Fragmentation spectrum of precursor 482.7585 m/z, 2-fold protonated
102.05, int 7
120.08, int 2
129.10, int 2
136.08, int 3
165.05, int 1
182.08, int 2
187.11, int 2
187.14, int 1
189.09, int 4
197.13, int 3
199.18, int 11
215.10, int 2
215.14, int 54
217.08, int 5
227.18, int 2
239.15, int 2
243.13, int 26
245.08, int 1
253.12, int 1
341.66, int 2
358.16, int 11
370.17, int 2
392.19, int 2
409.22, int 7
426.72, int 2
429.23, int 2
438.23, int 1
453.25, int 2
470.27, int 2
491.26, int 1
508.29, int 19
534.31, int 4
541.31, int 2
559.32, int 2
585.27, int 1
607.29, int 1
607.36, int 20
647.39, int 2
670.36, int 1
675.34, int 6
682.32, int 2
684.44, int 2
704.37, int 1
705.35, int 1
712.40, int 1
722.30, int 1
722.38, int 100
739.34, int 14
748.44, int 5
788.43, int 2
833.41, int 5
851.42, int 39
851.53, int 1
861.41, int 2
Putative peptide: LEDVVRAY, 99%
Mods: none; Chemical formula: C43H69N11O14; Precursor error: -0.1 ppm; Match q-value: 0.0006; Species: Homo sapiens; Observed mass: 963.502 Da; Residues whose order the peaks leave open: none
Peaks accounted for:
y6: 722.38
a2: 215.14
y7: 851.42
b2: 243.13
y5: 607.36
y4: 508.29
b3: 358.16
immonium E: 102.05
y3: 409.22
y7-18: 833.41
internal-ED-28: 217.08
immonium Y: 136.08
y1: 182.08
internal-DV: 215.10
internal-DV-28: 187.11
internal-DVVR: 470.27
y3-17: 392.19
b6: 712.40
internal-ED: 245.08
y2: 253.12
y6-17: 705.35
y6-18: 704.37
y4-17: 491.26
Probable co-eluting peptide: ILGPM(ox)FSGK (2+, m/z 483.26): b2 227.18, y4 438.23, y5 585.27, y6 682.32, y7 739.34

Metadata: The sample was obtained from Homo sapiens. The study tests how the acetonitrile concentration used to elute MHC class I ligands from C18 cartridges changes which ligands are recovered, including modified peptides and allele-specific ligands. Immunoprecipitated MHC eluates from one cell line lysate were split and eluted with 5%, 20%, 35%, 50% acetonitrile or a sequential mix. The data also support a new MHC class I ligand prediction algorithm. Recorded for this sample: strain: LP-1; material: cell line MHC class I immunopeptides; extract: sequential acetonitrile elution (mix). Digestion enzyme: none used. Setup: Q Exactive, HCD.